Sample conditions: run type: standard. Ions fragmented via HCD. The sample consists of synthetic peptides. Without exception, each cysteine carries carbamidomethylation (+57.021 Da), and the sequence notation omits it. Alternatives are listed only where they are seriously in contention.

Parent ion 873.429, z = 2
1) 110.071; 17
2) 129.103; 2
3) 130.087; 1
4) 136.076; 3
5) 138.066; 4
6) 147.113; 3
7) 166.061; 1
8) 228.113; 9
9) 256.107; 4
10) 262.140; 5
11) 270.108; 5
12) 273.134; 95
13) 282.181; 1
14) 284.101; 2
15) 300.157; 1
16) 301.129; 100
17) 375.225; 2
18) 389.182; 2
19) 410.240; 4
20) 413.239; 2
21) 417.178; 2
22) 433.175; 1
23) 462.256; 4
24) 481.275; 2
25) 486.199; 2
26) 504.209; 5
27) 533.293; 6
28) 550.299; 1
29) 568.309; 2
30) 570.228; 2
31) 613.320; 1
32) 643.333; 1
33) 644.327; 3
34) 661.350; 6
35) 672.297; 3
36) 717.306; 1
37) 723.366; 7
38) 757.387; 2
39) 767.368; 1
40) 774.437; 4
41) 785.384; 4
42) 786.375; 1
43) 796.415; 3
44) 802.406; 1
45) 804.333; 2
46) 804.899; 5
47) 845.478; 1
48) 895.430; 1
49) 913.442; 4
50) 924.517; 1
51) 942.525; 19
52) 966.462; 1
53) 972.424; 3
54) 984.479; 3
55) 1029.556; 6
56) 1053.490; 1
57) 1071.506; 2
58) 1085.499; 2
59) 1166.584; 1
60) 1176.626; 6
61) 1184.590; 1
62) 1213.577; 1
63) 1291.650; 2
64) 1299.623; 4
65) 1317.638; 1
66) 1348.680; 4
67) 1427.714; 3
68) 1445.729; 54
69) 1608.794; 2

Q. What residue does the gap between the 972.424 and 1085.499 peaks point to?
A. That is a gap of 113.075, so it matches leucine or isoleucine (L/I) (residue mass 113.084).

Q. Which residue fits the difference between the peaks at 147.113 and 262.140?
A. The gap amounts to 115.027; the matching residue is aspartate (D) at residue mass 115.027.

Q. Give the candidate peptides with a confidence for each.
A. HYPGDFSPALQASLDK [secure]

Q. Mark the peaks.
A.
ion	m/z
y1	147.113
y2	262.140
y3	375.225
y4	462.256
y5	533.293
y6	661.350
y7	774.437
y8	845.478
y9	942.525
y10	1029.556
y11	1176.626
y12	1291.650
y13	1348.680
y14	1445.729
y14^2+	723.366
y15	1608.794
y15^2+	804.899
b2	301.129
b5	570.228
b6	717.306
b7	804.333
b9	972.424
b10	1085.499
b11	1213.577
y1-18	129.103
y1-17	130.087
y6-18	643.333
y6-17	644.327
y9-18	924.517
y14-18	1427.714
a2	273.134
internal-PGD	270.108
internal-PAL	282.181
internal-PALQ	410.240
internal-PGDF	417.178
internal-YPGD	433.175
internal-PALQA	481.275
internal-PGDFS	504.209
internal-PALQAS	568.309
imm(H)	110.071
imm(Y)	136.076

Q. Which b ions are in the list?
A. b2, b5, b6, b7, b9, b10 and b11.